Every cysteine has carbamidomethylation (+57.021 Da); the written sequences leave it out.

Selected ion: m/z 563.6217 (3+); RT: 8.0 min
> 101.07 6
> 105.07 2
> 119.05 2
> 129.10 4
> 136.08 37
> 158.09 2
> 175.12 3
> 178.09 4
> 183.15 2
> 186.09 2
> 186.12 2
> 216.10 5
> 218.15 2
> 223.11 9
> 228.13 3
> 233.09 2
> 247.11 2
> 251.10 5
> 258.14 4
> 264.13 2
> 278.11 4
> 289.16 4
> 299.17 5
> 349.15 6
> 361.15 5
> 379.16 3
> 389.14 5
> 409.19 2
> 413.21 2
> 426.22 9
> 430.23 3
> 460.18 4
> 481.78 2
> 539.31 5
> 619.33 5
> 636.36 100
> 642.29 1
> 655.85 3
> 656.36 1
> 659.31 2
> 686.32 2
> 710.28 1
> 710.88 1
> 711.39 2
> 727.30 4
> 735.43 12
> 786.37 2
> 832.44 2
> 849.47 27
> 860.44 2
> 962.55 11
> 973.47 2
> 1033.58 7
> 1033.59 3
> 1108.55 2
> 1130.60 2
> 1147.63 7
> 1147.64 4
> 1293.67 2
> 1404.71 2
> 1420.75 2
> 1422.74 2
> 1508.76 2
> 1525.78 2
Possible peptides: {"YSQYNALNVPLHNR": "firm"}
Mods: none
Formula: C75H113N23O22
Monoisotopic mass: 1687.8431 Da
Error: +0.1 ppm
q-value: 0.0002
Precursor neutral mass: 1687.843 Da
Stretches of unproven order: none
Annotation: 175.12 = y1, 289.16 = y2, 426.22 = y3, 539.31 = y4, 636.36 = y5, 735.43 = y6, 849.47 = y7, 962.55 = y8, 481.78 = y8^2, 1033.59 = y9, 1147.63 = y10, 655.85 = y11^2, 1525.78 = y13, 251.10 = b2, 379.16 = b3, 727.30 = b6, 158.09 = y1-17, 409.19 = y3-17, 619.33 = y5-17, 832.44 = y7-17, 1130.60 = y10-17, 1293.67 = y11-17, 1508.76 = y13-17, 233.09 = b2-18, 361.15 = b3-18, 710.28 = b6-17, 223.11 = a2, 186.09 = internal-NA, 216.10 = internal-SQ, 228.13 = internal-LN, 278.11 = internal-YN, 299.17 = internal-NAL, 349.15 = internal-YNA, 413.21 = internal-NALN, 101.07 = imm(Q), 136.08 = imm(Y)

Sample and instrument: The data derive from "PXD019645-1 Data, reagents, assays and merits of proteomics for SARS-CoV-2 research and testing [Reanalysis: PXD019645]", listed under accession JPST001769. Enzyme used for proteolysis: trypsin. Mass spectrometer: Orbitrap Fusion Lumos.